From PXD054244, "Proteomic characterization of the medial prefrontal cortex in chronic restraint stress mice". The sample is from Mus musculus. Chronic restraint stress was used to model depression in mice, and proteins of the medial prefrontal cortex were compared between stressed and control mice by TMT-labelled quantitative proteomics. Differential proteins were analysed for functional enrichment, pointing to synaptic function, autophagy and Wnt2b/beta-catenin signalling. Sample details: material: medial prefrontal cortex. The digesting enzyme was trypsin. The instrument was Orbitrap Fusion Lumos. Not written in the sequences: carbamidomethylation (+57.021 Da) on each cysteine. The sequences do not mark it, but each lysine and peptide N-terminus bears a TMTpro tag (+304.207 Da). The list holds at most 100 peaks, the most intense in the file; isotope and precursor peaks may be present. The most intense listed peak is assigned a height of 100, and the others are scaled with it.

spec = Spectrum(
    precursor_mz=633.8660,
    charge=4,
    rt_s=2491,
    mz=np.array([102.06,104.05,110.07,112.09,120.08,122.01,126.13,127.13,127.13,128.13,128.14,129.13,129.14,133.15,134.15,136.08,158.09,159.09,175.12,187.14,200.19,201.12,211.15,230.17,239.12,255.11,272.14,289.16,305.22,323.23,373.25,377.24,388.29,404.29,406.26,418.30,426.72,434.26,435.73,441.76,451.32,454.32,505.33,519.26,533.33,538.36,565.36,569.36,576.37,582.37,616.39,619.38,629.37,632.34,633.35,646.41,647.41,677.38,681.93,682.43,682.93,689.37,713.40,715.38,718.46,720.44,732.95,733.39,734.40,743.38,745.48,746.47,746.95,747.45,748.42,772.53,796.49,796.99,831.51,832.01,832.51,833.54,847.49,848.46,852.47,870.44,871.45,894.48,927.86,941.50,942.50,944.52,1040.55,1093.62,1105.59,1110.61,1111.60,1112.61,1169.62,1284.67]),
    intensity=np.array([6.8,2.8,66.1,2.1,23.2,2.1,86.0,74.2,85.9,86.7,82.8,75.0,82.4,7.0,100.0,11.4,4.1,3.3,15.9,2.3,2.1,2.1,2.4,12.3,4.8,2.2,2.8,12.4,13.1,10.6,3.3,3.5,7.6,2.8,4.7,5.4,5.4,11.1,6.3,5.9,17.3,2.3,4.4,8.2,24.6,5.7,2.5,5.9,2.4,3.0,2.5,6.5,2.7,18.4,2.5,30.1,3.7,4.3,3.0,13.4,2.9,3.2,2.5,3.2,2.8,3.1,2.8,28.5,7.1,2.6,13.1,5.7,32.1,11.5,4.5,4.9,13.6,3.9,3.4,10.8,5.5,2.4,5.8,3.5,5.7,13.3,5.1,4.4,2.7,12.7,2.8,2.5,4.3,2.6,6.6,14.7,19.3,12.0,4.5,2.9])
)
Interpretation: EVIVAKDEVAHTLTENR
Confidence in the match: very high
Alternatives: none found
Elemental formula: C98[13C]14H188N26[15N]4O35
Error: +5.7 ppm
Cleavages seen: 12 of 16
Protein match: RAC-alpha serine/threonine-protein kinase (Akt1, P31750)
Position in protein: 184-200
Taxon: Mus musculus
Peaks accounted for: 102.06 (imm. E); 110.07 (imm. H); 112.09 (imm. R-NH3); 126.13 (reporter ion); 127.13 (reporter ion); 127.13 (reporter ion); 128.13 (reporter ion); 128.14 (reporter ion); 129.13 (reporter ion); 129.14 (reporter ion); 133.15 (reporter ion); 134.15 (reporter ion); 158.09 (y1-NH3); 175.12 (y1); 239.12 (int(HT)); 272.14 (y2-NH3); 289.16 (y2); 305.22 (whole tag); 406.26 (a1); 426.72 (y7-H2O²⁺); 434.26 (b1); 435.73 (y7²⁺); 505.33 (a2); 519.26 (y4); 533.33 (b2); 616.39 (b6-NH3²⁺); 619.38 (int(AKD)); 629.37 (parent-H2O⁴⁺); 646.41 (b3); 647.41 (b3 iso1); 677.38 (int(KDE)); 682.43 (b7²⁺); 682.93 (b7²⁺ iso1); 715.38 (y6-H2O); 733.39 (y6); 745.48 (b4); 746.95 (b8²⁺); 747.45 (b8²⁺ iso1); 748.42 (int(AKDE)); 796.49 (b9²⁺); 796.99 (b9²⁺ iso1); 832.01 (b10²⁺); 832.51 (b10²⁺ iso1); 870.44 (y7); 894.48 (y13²⁺); 941.50 (y8); 942.50 (y8 iso1); 1040.55 (y9); 1169.62 (y10)